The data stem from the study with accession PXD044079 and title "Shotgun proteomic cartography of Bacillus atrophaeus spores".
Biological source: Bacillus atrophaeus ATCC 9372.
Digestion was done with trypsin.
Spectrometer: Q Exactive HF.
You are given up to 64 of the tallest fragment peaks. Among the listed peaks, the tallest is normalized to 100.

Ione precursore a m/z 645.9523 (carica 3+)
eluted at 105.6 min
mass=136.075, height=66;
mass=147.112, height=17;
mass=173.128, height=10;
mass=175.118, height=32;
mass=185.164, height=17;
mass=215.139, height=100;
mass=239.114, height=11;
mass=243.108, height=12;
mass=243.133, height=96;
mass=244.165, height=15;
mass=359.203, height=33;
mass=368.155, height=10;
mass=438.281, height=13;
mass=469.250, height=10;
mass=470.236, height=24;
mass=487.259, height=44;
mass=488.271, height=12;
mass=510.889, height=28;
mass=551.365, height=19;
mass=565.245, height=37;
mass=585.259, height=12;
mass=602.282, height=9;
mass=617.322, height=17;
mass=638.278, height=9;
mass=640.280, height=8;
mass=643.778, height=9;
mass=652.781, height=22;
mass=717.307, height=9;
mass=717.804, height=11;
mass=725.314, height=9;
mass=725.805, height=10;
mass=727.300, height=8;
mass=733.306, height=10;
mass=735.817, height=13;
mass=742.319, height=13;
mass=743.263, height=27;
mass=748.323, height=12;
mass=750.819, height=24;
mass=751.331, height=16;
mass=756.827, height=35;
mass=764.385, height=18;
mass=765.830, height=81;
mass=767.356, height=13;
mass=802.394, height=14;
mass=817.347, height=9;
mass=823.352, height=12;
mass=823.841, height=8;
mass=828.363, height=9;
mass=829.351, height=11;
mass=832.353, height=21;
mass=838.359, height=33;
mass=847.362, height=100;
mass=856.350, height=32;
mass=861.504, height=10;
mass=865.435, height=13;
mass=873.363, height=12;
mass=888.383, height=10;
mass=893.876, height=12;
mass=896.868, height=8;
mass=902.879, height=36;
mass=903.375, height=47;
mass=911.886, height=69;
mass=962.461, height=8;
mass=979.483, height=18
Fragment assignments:
136.075: Y immonium
175.118: y1
215.139: a2
243.133: b2
359.203: y3
469.250: y4-H2O
470.236: y4-NH3
487.259: y4
510.889: y13 3+
565.245: y14 3+
585.259: y5-NH3
602.282: y5
640.280: precursor-NH3 3+
717.307: y12 2+
717.804: y12 2+ 13C
756.827: y13-H2O 2+
765.830: y13 2+
802.394: y7
838.359: y14-H2O 2+
847.362: y14 2+
902.879: y15-H2O 2+
903.375: y15-NH3 2+
911.886: y15 2+
Proposed sequence: IEYPEGMYLSIDQPSR + a calcium ion in place of two protons (+37.947 Da) (site open) (0.90)